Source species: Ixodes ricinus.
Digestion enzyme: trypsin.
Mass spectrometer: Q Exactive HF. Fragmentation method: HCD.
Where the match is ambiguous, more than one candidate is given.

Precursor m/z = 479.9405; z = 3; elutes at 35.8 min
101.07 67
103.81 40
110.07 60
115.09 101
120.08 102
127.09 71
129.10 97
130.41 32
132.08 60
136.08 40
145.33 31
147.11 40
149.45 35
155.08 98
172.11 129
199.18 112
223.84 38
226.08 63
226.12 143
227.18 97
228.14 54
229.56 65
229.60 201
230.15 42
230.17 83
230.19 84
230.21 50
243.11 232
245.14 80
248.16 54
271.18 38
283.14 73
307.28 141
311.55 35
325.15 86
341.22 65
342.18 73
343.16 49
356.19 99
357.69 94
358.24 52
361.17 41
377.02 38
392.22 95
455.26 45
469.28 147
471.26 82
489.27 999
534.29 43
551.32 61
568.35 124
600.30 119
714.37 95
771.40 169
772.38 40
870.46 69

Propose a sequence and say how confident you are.
LLNQVVGPQPGSTK
ID confidence: very strong
Runners-up: -

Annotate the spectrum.
ion	m/z
Imm-Q	101.07
int. GP-CO	127.09
y1-H2O	129.10
y1	147.11
int. GP	155.08
a2	199.18
int. PQ	226.12
b2	227.18
int. LN	228.14
y2-H2O	230.15
int. NQ	243.11
y5++	245.14
y2	248.16
int. GPQ	283.14
b3	341.22
int. NQV	342.18
int. PGST	343.16
int. LNQ	356.19
y7++	357.69
y4	392.22
int. LNQV	455.26
b4	469.28
y5-H2O	471.26
y5	489.27
b5-NH3	551.32
b5	568.35
y6-NH3	600.30
y7	714.37
y8	771.40
y9	870.46

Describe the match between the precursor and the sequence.
The theoretical m/z is 479.9402, which gives an error of +0.7 ppm.

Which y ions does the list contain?
y1, y2, y4, y5, y7, y8 and y9.

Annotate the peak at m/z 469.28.
Identity of m/z 469.28: b4 - the first 4 residues (LLNQ), charge 1+.